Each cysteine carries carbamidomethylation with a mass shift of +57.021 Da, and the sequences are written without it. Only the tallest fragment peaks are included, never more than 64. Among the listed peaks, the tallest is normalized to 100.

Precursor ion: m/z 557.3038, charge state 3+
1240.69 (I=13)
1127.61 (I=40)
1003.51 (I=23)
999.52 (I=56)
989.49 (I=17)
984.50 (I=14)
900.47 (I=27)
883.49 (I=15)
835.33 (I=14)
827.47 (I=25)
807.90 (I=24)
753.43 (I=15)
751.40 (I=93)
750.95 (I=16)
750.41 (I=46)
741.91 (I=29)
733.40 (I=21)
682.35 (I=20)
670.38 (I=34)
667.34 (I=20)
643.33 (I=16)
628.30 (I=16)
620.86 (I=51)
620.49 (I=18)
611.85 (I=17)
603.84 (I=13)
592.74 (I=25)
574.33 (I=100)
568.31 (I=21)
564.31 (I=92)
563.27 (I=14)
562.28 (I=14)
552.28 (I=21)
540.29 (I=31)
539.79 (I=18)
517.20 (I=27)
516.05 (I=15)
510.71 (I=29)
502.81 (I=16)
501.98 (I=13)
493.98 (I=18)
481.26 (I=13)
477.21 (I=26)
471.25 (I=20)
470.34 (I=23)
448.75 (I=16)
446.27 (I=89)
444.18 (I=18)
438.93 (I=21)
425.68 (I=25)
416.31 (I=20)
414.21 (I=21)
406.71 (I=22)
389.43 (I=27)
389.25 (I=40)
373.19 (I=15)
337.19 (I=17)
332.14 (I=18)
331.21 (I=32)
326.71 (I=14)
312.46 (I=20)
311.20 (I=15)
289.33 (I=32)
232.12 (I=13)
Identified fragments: 389.25 = y3 +TIR, 446.27 = y4 +G, 574.33 = y5 +Q, 827.47 = y8 +GPV, 999.52 = y10 +GD, 1127.61 = y11 +K, 564.31 = y11++, 1240.69 = y12 +L, 620.86 = y12++, 670.38 = y13++ +V, 750.41 = y14++ +C, 900.47 = b9, 753.43 = y7-NH3, 611.85 = y12-H2O++, 539.79 = b11-H2O++, 373.19 = internal CVL
First choice: AVCVLKGDGPVQGTIR (0.99)
PTMs: only the fixed ones
Elemental formula: C71H124N22O22S
Calculated monoisotopic mass: 1668.8981 Da
Bonds covered: 10 of 15
Protein: Superoxide dismutase [Cu-Zn] (SOD1, P09670)
Residues: 5-20
Taxon: Ovis aries
Measured neutral mass: 1668.890 Da

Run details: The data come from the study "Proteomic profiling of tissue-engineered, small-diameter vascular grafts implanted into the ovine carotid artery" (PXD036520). The sample comes from Ovis aries. The proteins had been digested by trypsin. Spectra from timsTOF Pro.